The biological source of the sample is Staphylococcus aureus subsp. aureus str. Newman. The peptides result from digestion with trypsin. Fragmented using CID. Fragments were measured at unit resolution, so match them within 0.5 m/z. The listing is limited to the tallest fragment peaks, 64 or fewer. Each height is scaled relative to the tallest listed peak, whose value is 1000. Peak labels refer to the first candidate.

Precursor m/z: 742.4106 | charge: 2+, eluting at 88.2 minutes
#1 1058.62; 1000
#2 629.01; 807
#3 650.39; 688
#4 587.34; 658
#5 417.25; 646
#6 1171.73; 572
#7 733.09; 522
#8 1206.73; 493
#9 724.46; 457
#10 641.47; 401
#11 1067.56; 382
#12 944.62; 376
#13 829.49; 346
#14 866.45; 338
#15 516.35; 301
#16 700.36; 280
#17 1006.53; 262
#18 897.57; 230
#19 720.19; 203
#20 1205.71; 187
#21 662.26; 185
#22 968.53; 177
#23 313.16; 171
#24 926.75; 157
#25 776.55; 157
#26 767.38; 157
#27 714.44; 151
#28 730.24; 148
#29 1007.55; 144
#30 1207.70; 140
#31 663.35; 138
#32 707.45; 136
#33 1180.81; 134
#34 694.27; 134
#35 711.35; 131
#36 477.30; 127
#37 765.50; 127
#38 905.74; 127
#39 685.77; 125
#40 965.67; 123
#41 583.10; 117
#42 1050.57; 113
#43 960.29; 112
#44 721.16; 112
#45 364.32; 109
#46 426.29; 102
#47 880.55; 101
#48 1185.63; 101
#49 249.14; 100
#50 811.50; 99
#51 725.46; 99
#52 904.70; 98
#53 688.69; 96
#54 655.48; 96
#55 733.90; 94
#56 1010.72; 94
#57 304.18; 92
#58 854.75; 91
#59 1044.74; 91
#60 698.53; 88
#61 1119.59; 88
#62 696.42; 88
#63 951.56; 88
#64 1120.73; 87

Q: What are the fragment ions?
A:
ion	m/z
y2 +ER	304.18
y3 +I	417.25
y4 +V	516.35
y5 +A	587.34
y6 +I	700.36
y7 +E	829.49
y8 +D	944.62
y9 +N	1058.62
y10 +I	1171.73
y11^2 +Q	650.39
b3 +LAQ	313.16
b4 +I	426.29
b6 +ND	655.48
b8 +EI	897.57
b9 +A	968.53
b10 +V	1067.56
b11 +I	1180.81
y7-H2O	811.50
b7-NH3	767.38
b8-NH3	880.55
b9-NH3	951.56
b10-NH3	1050.57
parent-H2O^2	733.09

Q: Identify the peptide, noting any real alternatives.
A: LAQINDEIAVIER - 99%

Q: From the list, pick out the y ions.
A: y2, y3, y4, y5, y6, y7, y8, y9, y10 and y11.